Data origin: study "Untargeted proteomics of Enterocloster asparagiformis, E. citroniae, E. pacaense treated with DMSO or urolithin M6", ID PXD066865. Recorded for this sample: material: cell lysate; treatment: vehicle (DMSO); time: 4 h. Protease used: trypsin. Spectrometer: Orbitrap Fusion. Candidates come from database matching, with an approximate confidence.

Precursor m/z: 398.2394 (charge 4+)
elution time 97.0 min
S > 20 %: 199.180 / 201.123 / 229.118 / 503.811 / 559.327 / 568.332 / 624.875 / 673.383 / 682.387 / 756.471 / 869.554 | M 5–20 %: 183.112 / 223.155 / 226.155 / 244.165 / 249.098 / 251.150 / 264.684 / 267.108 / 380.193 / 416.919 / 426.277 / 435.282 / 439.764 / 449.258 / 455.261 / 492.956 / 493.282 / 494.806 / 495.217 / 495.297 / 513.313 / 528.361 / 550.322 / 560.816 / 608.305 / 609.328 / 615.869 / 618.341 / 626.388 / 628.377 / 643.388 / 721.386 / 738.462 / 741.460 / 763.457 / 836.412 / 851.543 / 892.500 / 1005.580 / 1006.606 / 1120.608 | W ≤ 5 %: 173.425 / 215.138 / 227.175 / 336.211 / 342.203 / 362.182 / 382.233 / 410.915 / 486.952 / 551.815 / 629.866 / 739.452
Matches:
* ILDLEHLLDRKPK (99%)
PTMs: none | Precursor error: -1.0 ppm | Share of listed intensity explained: 83% | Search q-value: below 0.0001 | Precursor neutral mass: 1588.928 Da | Stretches of unproven order: R10-K11, P12-K13
Assignments: 199.180: a2 | 201.123: internal LD-28 | 223.155: internal HL-28 | 226.155: y2-18 | 227.175: b2 | 229.118: internal LD | 244.165: y2 | 249.098: internal EH-18 | 251.150: internal HL | 264.684: y4(2+) | 267.108: internal EH | 336.211: y8(3+) | 342.203: b3 | 362.182: internal LEH-18 | 380.193: internal LEH | 416.919: y10(3+) | 426.277: y7-18(2+) | 435.282: y7(2+) | 455.261: y11(3+) | 492.956: y12(3+) | 494.806: y8-18(2+) | 495.217: internal DLEH | 495.297: y8-17(2+) | 503.811: y8(2+) | 513.313: internal LDRK | 528.361: y4 | 559.327: y9-18(2+) | 568.332: y9(2+) | 615.869: y10-18(2+) | 624.875: y10(2+) | 643.388: y5 | 673.383: y11-18(2+) | 682.387: y11(2+) | 721.386: b6 | 738.462: y6-18 | 739.452: y6-17 | 756.471: y6 | 851.543: y7-18 | 869.554: y7 | 1006.606: y8